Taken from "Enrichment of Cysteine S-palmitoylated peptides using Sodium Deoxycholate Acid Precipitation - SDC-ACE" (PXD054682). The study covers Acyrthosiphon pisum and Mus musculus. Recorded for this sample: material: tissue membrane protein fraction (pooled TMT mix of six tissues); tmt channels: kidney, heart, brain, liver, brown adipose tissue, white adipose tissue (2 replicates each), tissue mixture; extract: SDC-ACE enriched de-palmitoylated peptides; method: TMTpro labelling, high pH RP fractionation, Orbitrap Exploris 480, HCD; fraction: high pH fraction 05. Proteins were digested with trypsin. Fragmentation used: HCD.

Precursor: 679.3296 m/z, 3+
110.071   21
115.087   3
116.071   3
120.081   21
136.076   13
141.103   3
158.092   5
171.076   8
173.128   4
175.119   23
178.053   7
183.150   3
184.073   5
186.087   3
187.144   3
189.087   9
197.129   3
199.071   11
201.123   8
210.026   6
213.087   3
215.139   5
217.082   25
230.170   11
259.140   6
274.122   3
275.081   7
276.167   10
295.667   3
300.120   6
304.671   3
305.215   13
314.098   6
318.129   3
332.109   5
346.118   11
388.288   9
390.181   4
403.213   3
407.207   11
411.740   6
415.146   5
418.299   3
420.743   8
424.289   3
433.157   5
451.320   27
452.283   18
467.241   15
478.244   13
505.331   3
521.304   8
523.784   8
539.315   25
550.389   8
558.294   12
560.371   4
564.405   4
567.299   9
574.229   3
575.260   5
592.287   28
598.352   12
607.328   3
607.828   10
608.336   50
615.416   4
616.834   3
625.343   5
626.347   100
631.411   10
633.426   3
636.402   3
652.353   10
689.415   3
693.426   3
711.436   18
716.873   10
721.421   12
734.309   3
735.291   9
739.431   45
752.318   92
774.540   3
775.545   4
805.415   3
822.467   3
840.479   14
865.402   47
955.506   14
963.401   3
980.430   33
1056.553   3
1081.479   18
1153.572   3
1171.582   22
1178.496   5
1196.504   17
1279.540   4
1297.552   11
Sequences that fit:
1. [+304.2071]-FSSITDTDIC[+57.0215]NAMTR: 99%
Monoisotopic mass: 2034.9675 Da; Error: -0.3 ppm; Explained intensity: 74%; From protein: DNA topoisomerase 3-beta-1 (Top3b, Q9Z321); Residues: 152-166; Order taken from the database: none
Ion assignments:
mz,ion
175.119,y1 +R
276.167,y2 +T
407.207,y3 +M
478.244,y4 +A
592.287,y5 +N
752.318,y6 +C[+57.0215]
865.402,y7 +I
980.430,y8 +D
1081.479,y9 +T
1196.504,y10 +D
1297.552,y11 +T
452.283,b1 +[+304.2071]-F
539.315,b2 +S
626.347,b3 +S
739.431,b4 +I
840.479,b5 +T
955.506,b6 +D
1056.553,b7 +T
1171.582,b8 +D
158.092,y1-NH3
259.140,y2-NH3
390.181,y3-NH3
575.260,y5-NH3
734.309,y6-H2O
735.291,y6-NH3
963.401,y8-NH3
1178.496,y10-H2O
1279.540,y11-H2O
521.304,b2-H2O
608.336,b3-H2O
721.421,b4-H2O
822.467,b5-H2O
1153.572,b8-H2O
424.289,a1
598.352,a3
711.436,a4
173.128,int SI-CO
186.087,int NA
187.144,int IT-CO
189.087,int TD-CO
197.129,int IT-H2O
199.071,int TD-H2O
201.123,int SI
215.139,int IT
217.082,int TD
274.122,int IC[+57.0215]
275.081,int C[+57.0215]N
300.120,int TDT-H2O
314.098,int DTD-H2O
318.129,int TDT
332.109,int DTD
346.118,int C[+57.0215]NA
433.157,int TDTD
120.081,immonium F
305.215,tag ion